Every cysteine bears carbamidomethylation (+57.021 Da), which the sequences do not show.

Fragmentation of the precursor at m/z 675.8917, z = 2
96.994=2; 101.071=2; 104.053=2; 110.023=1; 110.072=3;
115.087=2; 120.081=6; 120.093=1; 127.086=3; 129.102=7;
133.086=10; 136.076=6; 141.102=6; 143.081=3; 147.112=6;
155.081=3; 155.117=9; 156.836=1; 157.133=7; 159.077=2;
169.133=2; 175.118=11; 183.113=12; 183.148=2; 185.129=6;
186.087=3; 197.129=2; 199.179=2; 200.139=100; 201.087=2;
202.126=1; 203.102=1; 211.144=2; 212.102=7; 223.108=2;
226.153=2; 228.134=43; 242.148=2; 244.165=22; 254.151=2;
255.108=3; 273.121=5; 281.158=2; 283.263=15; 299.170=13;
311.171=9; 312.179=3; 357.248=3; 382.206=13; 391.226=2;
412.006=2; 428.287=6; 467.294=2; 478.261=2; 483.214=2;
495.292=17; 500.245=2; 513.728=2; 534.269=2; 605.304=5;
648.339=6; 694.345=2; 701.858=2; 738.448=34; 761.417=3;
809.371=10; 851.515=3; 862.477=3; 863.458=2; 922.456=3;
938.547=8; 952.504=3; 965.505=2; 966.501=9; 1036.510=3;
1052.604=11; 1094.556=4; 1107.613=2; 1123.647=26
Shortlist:
1) NIANSLPNVALPK, 99%
Modified residues: none | Chemical formula: C60H103N17O18 | Matched intensity: 63% | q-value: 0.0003
Interpreted peaks:
y1-H2O	129.102
y1	147.112
internal-IA-CO	157.133
internal-LP-CO	183.148
internal-IA	185.129
internal-AN	186.087
a2	200.139
internal-LP	211.144
internal-PN	212.102
y2-H2O	226.153
b2	228.134
y2	244.165
b3-H2O	281.158
b3	299.170
internal-PNV	311.171
y3	357.248
internal-PNVA	382.206
y4	428.287
b5-NH3	483.214
internal-PNVAL	495.292
b5	500.245
y7	738.448
y10	1052.604
b11	1107.613
y11	1123.647

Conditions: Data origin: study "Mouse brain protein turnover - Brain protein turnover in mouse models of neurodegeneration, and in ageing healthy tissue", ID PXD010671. This sample is of Mus musculus origin. Sample conditions: medium: heavy lysine (13C6-lysine) diet. Proteolysis was carried out with trypsin. Measured on Q Exactive (HCD).